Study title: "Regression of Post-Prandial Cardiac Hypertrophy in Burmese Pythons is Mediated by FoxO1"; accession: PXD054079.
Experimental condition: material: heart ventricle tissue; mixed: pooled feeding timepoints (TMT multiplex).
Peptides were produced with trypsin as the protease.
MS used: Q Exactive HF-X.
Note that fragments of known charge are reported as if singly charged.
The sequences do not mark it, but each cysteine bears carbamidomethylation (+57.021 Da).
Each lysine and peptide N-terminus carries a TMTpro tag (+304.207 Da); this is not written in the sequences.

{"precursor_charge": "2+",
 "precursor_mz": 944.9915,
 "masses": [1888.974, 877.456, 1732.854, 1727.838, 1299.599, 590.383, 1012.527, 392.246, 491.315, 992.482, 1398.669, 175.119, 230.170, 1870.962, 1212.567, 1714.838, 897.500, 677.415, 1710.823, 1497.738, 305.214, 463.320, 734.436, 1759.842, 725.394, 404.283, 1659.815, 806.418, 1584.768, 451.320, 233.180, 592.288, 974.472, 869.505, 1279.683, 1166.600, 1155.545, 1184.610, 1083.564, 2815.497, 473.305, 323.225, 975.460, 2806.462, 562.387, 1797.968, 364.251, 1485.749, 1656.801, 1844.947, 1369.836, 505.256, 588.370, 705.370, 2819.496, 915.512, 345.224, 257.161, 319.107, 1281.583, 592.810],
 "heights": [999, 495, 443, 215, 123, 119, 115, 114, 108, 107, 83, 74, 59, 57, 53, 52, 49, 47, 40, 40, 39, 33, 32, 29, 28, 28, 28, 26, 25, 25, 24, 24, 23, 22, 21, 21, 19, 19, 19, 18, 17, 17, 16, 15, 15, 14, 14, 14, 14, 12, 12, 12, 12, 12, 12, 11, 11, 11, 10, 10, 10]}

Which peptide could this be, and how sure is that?
SVVSGYN[Deamidated]ATLSCAVR
ID confidence: 99%

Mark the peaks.
y1+: 175.119
y3+: 345.224
y4+: 505.256
y5+: 592.288
y6+: 705.370
y7+: 806.418
y8+: 877.456
y9+: 992.482
y10+: 1155.545
y11+: 1212.567
y12+: 1299.599
y13+: 1398.669
y14+: 1497.738
b1+: 392.246
b2+: 491.315
b3+: 590.383
b4+: 677.415
b5+: 734.436
b6+: 897.500
b7+: 1012.527
b8+: 1083.564
b9+: 1184.610
y2-NH3+: 257.161
y9-H2O+: 974.472
y9-NH3+: 975.460
y12-H2O+: 1281.583
b2-H2O+: 473.305
b9-H2O+: 1166.600
b10-H2O+: 1279.683
a1+: 364.251
a2+: 463.320
a3+: 562.387
a6+: 869.505
p+: 1888.974
int SCA: 319.107
intact tag: 305.214

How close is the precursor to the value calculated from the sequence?
By calculation the m/z is 944.9915, which means an error of 0.0 ppm.

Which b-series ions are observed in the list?
b1, b2, b3, b4, b5, b6, b7, b8 and b9.

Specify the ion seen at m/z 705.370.
Peak at m/z 705.370, assigned y6+: the last 6 residues (LSCAVR), charge 1+.